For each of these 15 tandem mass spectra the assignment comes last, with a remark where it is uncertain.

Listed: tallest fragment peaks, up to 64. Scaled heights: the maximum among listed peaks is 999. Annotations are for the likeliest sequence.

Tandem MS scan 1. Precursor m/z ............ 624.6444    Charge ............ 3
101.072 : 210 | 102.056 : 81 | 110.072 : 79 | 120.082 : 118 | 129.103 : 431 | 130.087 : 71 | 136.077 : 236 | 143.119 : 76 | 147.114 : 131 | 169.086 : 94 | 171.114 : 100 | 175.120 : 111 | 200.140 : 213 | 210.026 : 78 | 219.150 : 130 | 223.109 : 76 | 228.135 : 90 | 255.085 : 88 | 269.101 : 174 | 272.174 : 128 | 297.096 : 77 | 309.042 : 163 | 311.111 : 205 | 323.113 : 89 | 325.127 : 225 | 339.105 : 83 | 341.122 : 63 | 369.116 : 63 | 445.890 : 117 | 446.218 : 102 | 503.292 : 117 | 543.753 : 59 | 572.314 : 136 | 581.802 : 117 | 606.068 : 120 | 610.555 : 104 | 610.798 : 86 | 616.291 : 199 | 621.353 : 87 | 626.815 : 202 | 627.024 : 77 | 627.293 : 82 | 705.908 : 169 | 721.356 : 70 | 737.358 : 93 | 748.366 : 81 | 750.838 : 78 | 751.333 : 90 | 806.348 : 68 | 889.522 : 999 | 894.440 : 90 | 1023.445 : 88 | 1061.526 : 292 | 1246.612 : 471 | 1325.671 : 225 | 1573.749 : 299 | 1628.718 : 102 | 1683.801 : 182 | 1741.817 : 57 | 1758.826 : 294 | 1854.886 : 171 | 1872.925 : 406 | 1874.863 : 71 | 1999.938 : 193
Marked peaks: 129.10: y1-H2O+, 1573.75: y15+, 1758.83: y17+, 136.08: imm(Y), 1325.67: y13+, 200.14: y2-H2O+, 101.07: imm(Q), 1683.80: y16-H2O+, 147.11: y1+, 581.80: y12++, 171.11: b2+, 102.06: imm(E), 143.12: a2+, 130.09: y1-NH3+, 1741.82: y17-NH3+
Plausible peptides:
* IGQTM[Oxidation]YGTGSGVTKQEAK [good, 90%]
Calculated mass: 1870.9095 Da
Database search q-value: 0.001

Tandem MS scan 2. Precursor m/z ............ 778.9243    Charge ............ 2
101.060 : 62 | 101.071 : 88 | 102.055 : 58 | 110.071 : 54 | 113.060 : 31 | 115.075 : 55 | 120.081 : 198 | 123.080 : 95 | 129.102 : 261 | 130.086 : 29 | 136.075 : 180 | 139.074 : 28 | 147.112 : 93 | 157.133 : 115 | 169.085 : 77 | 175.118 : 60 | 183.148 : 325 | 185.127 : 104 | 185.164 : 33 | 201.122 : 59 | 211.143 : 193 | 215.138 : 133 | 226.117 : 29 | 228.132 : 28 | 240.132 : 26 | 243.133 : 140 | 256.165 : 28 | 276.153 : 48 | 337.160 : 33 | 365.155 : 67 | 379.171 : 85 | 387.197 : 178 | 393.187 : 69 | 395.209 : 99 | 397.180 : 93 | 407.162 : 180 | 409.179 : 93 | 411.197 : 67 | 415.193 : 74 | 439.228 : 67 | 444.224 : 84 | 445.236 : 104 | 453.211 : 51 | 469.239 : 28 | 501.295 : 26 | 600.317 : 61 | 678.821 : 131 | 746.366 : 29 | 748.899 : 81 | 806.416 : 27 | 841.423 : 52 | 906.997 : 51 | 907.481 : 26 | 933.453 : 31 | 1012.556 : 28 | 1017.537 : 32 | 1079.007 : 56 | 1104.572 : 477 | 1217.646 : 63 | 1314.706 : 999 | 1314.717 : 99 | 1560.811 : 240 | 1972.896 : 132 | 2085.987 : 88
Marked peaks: 1104.57: y10+, 129.10: y1-H2O+, 243.13: b2+, 215.14: a2+, 1314.72: y12+, 147.11: y1+, 1217.65: y11+, 600.32: y11-H2O++, 102.06: imm(E), 276.15: y2+, 1017.54: y9+, 130.09: y1-NH3+
Plausible peptides:
* LEPISSDDLLVVEK [good, 90%]
Calculated mass: 1555.8345 Da
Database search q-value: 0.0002

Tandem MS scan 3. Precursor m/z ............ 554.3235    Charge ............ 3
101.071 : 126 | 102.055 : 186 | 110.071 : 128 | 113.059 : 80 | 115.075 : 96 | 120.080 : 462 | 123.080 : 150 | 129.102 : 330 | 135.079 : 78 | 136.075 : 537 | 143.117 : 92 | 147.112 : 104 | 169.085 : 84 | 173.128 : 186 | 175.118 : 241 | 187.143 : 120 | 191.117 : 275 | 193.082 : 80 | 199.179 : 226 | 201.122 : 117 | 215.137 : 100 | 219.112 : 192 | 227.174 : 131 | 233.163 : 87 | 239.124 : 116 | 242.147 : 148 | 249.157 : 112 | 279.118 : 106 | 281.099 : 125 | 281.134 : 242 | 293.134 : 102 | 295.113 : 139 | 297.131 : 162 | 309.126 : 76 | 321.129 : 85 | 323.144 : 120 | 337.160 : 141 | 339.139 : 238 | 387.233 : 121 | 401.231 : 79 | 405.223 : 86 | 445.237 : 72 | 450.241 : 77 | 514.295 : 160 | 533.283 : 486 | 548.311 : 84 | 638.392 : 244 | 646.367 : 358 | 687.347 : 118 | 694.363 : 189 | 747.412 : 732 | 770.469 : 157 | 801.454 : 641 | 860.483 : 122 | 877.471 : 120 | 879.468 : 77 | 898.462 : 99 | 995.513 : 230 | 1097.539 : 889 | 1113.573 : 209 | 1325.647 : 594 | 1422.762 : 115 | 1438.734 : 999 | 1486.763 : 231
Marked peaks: 747.41: y6+, 801.45: b7+, 136.08: imm(Y), 533.28: y4+, 646.37: y5+, 638.39: b6+, 175.12: y1+, 173.13: a2+, 101.07: imm(Q), 201.12: b2+, 405.22: y3+, 548.31: p-H2O+++, 401.23: b7++
Plausible peptides:
* ISRLPAYLTIQMVR [firm, 99%]
Calculated mass: 1659.9494 Da
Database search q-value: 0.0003

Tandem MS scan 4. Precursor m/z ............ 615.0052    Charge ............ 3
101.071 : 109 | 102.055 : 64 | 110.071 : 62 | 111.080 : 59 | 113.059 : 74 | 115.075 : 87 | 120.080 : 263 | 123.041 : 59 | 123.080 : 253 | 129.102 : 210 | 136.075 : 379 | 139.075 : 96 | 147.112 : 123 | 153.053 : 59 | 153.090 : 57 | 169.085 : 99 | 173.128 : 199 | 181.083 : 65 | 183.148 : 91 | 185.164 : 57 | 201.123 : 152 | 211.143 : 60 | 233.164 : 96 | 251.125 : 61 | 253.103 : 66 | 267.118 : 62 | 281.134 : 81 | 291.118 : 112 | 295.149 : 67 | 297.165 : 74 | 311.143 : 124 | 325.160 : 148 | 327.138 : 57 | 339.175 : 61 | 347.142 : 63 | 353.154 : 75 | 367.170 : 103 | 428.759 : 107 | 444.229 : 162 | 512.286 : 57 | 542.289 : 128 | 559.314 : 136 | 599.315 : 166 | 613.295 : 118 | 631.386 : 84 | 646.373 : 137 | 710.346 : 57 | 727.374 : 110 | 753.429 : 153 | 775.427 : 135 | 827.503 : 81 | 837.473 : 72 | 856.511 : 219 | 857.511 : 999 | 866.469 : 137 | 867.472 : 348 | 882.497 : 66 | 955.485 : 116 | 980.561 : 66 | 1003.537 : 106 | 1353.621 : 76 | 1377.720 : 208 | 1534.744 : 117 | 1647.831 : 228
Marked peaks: 136.08: imm(Y), 120.08: imm(F), 129.10: y1-H2O+, 599.32: y5+, 775.43: b7+, 147.11: y1+, 955.49: y8+, 727.37: y6+, 101.07: imm(Q), 1003.54: b9+, 102.06: imm(E), 211.14: b2-NH3+, 512.29: y4+, 710.35: y6-NH3+
Plausible peptides:
* VKALYEALDLQSAFFK [good, 90%]
Calculated mass: 1841.9927 Da
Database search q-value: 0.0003

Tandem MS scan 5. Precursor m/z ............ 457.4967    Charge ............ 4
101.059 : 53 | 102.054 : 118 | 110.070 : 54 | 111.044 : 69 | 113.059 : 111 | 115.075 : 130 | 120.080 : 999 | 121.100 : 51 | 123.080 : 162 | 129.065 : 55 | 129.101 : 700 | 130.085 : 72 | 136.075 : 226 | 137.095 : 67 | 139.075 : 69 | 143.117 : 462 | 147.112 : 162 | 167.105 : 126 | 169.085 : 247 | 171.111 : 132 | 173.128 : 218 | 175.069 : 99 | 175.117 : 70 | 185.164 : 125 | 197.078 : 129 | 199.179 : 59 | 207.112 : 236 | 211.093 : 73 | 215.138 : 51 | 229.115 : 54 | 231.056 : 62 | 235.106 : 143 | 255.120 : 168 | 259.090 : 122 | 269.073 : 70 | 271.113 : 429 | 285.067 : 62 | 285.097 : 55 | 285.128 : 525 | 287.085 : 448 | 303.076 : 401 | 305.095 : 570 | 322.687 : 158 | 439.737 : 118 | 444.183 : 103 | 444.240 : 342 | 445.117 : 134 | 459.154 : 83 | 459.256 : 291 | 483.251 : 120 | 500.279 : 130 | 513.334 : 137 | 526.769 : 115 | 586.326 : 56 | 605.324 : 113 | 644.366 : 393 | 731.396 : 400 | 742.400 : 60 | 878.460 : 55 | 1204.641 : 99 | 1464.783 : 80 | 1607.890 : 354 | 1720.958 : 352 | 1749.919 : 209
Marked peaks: 120.08: imm(F), 129.10: y1-H2O+, 143.12: a2+, 731.40: y7+, 644.37: y6+, 147.11: y1+, 322.69: y6++, 513.33: b5+, 171.11: b2+, 483.25: y9++, 439.74: y8++, 526.77: y10++, 130.09: y1-NH3+, 878.46: y8+
Plausible peptides:
* GLKLTFDSSFSPNTGKK [firm, 99%]
Calculated mass: 1825.9574 Da
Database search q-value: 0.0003

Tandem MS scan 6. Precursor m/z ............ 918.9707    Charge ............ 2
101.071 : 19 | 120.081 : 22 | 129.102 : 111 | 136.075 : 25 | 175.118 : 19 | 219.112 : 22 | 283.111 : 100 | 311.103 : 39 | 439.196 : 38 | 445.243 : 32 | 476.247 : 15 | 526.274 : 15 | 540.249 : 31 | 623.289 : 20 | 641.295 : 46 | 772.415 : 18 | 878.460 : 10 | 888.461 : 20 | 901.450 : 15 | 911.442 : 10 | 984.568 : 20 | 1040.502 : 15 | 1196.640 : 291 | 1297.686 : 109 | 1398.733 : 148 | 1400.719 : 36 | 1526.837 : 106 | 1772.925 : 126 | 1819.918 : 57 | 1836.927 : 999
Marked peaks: 1836.93: p+, 1196.64: y10+, 1398.73: y12+, 1297.69: y11+, 1526.84: y13+, 283.11: a2+, 641.30: b5+, 311.10: b2+, 439.20: b3+, 540.25: b4+, 136.08: imm(Y), 120.08: imm(F), 984.57: y8+, 623.29: b5-H2O+, 175.12: y1+, 772.42: y6+, 526.27: y4+, 476.25: b4-CH4SO+
Plausible peptides:
* M[Oxidation]YKTTPDVIFVFGFR [firm, 99%]
Calculated mass: 1835.9280 Da
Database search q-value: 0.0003

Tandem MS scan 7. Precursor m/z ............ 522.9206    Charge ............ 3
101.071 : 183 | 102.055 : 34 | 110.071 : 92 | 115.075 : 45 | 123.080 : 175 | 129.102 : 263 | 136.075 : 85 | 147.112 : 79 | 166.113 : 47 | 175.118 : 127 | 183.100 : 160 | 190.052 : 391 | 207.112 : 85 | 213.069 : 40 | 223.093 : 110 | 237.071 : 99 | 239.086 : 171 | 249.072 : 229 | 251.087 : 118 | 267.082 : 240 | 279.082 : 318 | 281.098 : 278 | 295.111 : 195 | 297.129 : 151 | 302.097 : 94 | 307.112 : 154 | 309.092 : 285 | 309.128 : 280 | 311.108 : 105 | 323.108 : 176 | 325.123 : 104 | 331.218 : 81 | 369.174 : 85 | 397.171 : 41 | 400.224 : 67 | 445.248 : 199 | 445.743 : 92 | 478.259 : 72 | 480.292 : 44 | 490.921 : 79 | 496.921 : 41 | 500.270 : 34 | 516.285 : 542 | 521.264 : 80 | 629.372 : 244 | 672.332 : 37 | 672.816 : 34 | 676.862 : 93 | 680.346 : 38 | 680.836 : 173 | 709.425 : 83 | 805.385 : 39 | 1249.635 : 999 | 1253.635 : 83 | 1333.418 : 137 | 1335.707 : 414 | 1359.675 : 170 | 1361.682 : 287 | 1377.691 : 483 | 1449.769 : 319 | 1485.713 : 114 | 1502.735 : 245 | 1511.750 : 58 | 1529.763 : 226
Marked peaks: 1249.64: y10+, 1377.69: y11+, 190.05: b1+, 101.07: imm(Q), 680.84: y11-NH3++, 1359.68: y11-H2O+, 175.12: y1+, 136.08: imm(Y), 331.22: y2+, 166.11: y2++, 680.35: y11-H2O++
Plausible peptides:
* [Acetyl]-M[Oxidation]QPASAKWYDRR [good, 90%]
Calculated mass: 1565.7409 Da
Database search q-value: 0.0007

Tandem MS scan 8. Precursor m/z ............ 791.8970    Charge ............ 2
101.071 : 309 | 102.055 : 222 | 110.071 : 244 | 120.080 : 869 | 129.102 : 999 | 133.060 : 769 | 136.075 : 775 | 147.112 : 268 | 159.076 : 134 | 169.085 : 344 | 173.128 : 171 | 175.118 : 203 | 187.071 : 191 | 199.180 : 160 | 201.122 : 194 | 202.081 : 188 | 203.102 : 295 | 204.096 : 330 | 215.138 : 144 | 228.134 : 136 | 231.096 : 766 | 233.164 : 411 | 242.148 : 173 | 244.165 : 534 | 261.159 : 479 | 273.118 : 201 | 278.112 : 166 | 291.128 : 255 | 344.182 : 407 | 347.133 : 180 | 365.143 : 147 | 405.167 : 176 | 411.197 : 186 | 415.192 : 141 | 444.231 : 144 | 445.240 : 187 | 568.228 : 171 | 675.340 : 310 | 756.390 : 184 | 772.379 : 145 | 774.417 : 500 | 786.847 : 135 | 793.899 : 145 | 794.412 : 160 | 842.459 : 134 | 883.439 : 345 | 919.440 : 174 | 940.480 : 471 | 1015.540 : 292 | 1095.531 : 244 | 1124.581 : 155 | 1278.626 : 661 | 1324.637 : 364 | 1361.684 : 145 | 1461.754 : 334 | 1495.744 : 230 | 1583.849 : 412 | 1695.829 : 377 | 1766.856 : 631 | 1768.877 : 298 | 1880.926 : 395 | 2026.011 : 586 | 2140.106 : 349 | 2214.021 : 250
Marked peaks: 120.08: imm(F), 136.08: imm(Y), 133.06: y1+, 774.42: b7+, 261.16: b2+, 233.16: a2+, 204.10: y2+, 675.34: b6+, 101.07: imm(Q), 1015.54: b9+, 291.13: y3+, 273.12: y3-H2O+, 187.07: y2-NH3+, 756.39: b7-H2O+, 347.13: internal-YNS-H2O, 405.17: y4+, 568.23: y5+, 365.14: internal-YNS, 1361.68: b12-H2O+, 415.19: internal-ASQQ
Plausible peptides:
* LFASQQVLQYNSAN [firm, 99%]
Calculated mass: 1581.7787 Da
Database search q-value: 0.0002

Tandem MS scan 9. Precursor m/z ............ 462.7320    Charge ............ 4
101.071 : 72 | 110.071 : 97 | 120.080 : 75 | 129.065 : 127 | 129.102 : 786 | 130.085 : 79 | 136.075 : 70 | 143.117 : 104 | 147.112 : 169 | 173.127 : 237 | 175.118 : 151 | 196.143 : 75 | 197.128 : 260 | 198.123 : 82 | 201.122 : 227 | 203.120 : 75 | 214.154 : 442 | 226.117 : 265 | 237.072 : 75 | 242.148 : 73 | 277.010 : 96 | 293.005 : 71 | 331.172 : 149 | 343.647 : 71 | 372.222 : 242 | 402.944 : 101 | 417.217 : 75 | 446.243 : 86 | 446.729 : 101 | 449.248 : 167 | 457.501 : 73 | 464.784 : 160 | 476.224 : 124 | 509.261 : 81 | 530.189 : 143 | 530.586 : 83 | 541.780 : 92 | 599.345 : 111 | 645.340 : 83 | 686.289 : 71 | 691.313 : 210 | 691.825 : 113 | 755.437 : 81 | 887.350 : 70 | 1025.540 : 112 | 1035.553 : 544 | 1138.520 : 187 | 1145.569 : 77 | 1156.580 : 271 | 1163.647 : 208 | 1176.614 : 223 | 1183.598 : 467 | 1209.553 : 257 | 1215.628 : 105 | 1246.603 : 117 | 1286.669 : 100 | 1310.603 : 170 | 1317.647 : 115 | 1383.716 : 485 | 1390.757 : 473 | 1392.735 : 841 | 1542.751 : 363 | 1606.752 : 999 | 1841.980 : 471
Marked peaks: 1606.75: y14+, 214.15: a2+, 1542.75: y14-CH4SO+, 1209.55: y10+, 1138.52: y9+, 1310.60: y11+, 449.25: b4-H2O+, 175.12: y1+, 331.17: y5++, 476.22: y3+, 1246.60: y11-CH4SO+, 1317.65: y12-CH4SO+, 446.73: p-CH4SO++++, 242.15: b2+, 101.07: a1+
Plausible peptides:
* QIPQATASM[Oxidation]KDGKWDR [good, 90%]
Calculated mass: 1846.8996 Da
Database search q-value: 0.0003

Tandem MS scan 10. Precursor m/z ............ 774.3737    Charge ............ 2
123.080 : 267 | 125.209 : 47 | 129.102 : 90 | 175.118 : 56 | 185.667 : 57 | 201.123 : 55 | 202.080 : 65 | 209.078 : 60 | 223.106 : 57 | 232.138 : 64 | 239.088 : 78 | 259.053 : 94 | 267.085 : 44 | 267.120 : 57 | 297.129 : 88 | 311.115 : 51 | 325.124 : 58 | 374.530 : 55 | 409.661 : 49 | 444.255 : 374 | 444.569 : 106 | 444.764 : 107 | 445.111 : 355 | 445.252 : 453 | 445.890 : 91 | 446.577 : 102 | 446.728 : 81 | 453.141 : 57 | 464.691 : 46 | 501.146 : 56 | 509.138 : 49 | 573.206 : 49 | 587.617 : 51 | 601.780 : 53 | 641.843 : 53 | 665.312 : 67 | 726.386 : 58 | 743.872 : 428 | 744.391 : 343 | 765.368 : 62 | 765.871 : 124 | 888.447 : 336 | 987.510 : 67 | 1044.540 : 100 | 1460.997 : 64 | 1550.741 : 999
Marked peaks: 744.39: y7+, 888.45: y9+, 1044.54: y11+, 987.51: y10+, 665.31: y14-NH3++, 202.08: b2+, 232.14: y2+, 765.37: p-H2O++, 726.39: y7-H2O+, 175.12: y1+
Plausible peptides:
* NSSNTGVGSPSNTIGR [good, 90%]
Calculated mass: 1546.7336 Da
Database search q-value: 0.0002

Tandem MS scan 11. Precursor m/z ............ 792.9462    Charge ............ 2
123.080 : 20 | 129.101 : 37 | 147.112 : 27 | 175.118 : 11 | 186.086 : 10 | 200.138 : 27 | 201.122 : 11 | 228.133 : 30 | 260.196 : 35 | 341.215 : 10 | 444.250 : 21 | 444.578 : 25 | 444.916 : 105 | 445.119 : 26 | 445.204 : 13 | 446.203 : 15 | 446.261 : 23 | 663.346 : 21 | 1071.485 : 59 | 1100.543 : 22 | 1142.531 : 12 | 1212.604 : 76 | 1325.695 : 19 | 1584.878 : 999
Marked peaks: 1584.88: p+, 1212.60: b11+, 129.10: y1-H2O+, 260.20: y2+, 147.11: y1+, 663.35: b12++, 1325.70: b12+, 186.09: b2+
Plausible peptides:
* GQPRYPVNSVNILK [good, 90%]
Calculated mass: 1583.8784 Da
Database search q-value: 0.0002

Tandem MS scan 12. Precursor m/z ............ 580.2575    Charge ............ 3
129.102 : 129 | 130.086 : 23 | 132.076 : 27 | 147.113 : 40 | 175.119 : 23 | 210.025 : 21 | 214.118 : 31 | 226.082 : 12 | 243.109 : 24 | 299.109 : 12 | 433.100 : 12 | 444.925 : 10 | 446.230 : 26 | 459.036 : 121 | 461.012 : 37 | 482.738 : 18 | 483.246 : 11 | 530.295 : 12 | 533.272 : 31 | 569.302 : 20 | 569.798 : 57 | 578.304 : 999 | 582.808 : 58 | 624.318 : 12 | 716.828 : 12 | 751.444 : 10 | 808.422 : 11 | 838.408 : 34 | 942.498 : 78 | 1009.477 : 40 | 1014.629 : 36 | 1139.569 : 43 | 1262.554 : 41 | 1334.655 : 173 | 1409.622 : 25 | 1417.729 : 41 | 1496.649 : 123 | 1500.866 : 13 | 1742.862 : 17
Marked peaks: 1496.65: y13+, 1262.55: y11+, 1409.62: y12+, 243.11: b2+, 175.12: y1+, 226.08: b2-NH3+
Plausible peptides:
* NQSFASTHM[Oxidation]NQQSSR [good, 90%]
Calculated mass: 1737.7489 Da
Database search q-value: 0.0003

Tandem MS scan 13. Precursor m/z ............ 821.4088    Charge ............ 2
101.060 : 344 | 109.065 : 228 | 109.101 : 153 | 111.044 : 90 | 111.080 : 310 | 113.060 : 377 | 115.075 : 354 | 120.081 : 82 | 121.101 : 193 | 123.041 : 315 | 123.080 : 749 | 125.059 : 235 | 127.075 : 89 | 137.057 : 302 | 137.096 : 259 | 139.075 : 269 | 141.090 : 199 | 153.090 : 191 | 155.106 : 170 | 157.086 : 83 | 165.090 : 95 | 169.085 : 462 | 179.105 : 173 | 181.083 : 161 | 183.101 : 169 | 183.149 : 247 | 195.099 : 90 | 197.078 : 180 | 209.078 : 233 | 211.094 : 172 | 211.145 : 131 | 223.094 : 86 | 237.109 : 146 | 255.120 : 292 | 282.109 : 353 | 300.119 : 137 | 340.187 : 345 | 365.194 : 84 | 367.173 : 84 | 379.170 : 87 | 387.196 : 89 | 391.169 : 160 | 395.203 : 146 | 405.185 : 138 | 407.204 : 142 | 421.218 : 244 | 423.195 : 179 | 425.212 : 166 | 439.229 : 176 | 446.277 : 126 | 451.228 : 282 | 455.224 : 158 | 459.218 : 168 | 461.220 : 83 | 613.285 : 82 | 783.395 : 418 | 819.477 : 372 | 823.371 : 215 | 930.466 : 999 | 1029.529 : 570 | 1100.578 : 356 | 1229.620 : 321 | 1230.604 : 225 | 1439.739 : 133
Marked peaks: 930.47: y8+, 1100.58: y10+, 405.19: b3+
Plausible peptides:
* TRM[Oxidation]HGLNDALDNLR [tentative, 60%]
* something else [tentative, 40%]

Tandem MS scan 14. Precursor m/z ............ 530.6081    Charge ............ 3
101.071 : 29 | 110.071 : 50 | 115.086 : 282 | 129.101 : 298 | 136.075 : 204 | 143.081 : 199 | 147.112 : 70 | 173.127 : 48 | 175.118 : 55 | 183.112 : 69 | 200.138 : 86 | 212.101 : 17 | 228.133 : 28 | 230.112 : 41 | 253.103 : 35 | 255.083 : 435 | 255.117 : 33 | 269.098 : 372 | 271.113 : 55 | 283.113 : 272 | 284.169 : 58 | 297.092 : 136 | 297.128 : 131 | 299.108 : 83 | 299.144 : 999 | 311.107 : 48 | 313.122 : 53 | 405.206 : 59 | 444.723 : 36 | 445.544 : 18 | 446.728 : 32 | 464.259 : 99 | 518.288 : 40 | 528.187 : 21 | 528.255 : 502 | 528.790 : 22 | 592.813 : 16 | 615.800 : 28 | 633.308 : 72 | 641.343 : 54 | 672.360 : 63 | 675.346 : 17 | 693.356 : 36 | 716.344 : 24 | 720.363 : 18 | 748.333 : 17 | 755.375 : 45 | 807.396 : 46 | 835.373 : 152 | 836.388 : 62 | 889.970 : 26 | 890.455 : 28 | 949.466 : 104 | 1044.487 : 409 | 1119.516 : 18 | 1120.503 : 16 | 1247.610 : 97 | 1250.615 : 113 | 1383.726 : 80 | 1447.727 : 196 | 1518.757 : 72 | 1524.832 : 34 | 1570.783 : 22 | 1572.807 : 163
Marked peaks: 528.26: y4+, 129.10: y1-H2O+, 115.09: a2+, 136.08: imm(Y), 143.08: b2+, 1447.73: y12+, 949.47: b9+, 464.26: y4-CH4SO+, 1247.61: y10+, 1383.73: y12-CH4SO+, 1518.76: y13+, 147.11: y1+, 672.36: b7+, 284.17: y2+, 641.34: y5+, 110.07: imm(H), 755.38: y6+, 230.11: b3+, 615.80: y10-NH3++, 1119.52: y9+, 212.10: b3-H2O+
Plausible peptides:
* AASLKSNYNLPM[Oxidation]HK [firm, 99%]
Calculated mass: 1588.8032 Da
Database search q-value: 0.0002

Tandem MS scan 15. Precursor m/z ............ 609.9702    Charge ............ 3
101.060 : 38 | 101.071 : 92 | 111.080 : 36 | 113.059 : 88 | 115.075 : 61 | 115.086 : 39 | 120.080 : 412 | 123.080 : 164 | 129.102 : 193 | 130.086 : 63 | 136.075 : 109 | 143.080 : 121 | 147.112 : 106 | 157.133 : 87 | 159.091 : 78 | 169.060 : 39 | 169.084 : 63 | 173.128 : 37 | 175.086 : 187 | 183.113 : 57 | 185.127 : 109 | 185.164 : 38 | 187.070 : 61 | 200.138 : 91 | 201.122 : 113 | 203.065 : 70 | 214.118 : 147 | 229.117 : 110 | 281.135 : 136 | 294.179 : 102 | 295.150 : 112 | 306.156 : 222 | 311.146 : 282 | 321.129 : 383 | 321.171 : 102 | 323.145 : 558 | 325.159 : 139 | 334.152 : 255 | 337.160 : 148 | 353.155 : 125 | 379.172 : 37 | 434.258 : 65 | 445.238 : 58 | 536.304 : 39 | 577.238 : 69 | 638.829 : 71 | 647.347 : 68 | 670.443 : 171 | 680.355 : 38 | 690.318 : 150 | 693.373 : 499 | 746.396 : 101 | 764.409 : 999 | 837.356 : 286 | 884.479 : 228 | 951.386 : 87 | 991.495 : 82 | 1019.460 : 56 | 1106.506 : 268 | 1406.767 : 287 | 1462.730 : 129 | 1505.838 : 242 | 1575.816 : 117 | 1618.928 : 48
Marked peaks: 764.41: y8+, 693.37: y7+, 120.08: imm(F), 837.36: b6+, 334.15: b2+, 306.16: a2+, 129.10: y1-H2O+, 690.32: b5+, 147.11: y1+, 321.17: y3+, 746.40: y8-H2O+, 101.07: imm(Q), 951.39: b7+, 159.09: imm(W), 577.24: b4+, 434.26: y4+, 130.09: y1-NH3+
Plausible peptides:
* FWQDLM[Oxidation]NIAGTTLSSK [firm, 99%]
Calculated mass: 1826.8873 Da
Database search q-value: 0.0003

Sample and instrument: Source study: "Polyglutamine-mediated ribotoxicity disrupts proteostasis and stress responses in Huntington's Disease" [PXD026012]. The study's record names Homo sapiens and Mus musculus. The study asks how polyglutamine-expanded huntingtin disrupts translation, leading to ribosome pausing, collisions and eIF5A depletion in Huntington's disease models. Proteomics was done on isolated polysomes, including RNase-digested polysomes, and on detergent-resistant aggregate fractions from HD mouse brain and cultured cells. Protease for the digest: trypsin. Fragment peaks have been charge-reduced to 1+ wherever their charge could be determined.